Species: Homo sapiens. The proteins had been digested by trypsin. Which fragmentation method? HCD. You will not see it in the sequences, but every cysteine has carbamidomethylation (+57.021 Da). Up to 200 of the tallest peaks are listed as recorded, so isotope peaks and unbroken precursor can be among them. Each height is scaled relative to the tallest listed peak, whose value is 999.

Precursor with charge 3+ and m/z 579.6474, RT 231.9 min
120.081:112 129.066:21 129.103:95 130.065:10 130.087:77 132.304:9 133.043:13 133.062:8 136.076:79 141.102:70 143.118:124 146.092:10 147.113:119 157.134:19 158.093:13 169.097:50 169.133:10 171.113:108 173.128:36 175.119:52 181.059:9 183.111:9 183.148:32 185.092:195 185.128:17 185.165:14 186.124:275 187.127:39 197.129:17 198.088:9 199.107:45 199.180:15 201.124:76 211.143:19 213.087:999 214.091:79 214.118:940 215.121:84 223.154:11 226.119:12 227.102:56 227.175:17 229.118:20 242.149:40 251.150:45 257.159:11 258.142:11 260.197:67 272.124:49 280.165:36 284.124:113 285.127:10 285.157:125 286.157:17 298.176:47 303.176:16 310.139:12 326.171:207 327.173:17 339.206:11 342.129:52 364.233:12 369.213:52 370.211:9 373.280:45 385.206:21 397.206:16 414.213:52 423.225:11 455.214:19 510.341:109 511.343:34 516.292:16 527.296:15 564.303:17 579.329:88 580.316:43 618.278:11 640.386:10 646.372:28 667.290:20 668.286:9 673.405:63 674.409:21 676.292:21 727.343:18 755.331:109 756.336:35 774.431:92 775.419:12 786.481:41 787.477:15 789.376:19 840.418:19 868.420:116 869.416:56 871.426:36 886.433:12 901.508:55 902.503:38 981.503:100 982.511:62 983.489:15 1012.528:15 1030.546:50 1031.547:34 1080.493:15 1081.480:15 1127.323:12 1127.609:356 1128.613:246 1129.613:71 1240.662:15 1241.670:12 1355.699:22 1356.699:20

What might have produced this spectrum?
[+43.0058]-GLAPDLPEDLYHLIK - firm, 99%

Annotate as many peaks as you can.
147.113  y1+
260.197  y2+
373.280  y3+
510.341  y4+
673.405  y5+
786.481  y6+
901.508  y7+
1030.546  y8+
1127.609  y9+
564.303  y9++
1355.699  y11+
214.118  b2+
285.157  b3+
129.103  y1-H2O+
130.087  y1-NH3+
1012.528  y8-H2O+
186.124  a2+
257.159  a3+
284.124  int. APD
326.171  int. PDL
342.129  int. PED
364.233  int. HLI
397.206  int. LAPD
414.213  int. LYH
423.225  int. PDLP
455.214  int. DLPE
527.296  int. LYHL
618.278  int. PEDLY
667.290  int. PDLPED
755.331  int. PEDLYH
136.076  Imm-Y
187.127  a2+ isotope
215.121  b2+ isotope
285.127  int. APD isotope
286.157  b3+ isotope
327.173  int. PDL isotope
511.343  y4+ isotope
674.409  y5+ isotope
756.336  int. PEDLYH isotope
902.503  y7+ isotope
1031.547  y8+ isotope
1128.613  y9+ isotope
1129.613  y9+ 2nd isotope
1356.699  y11+ isotope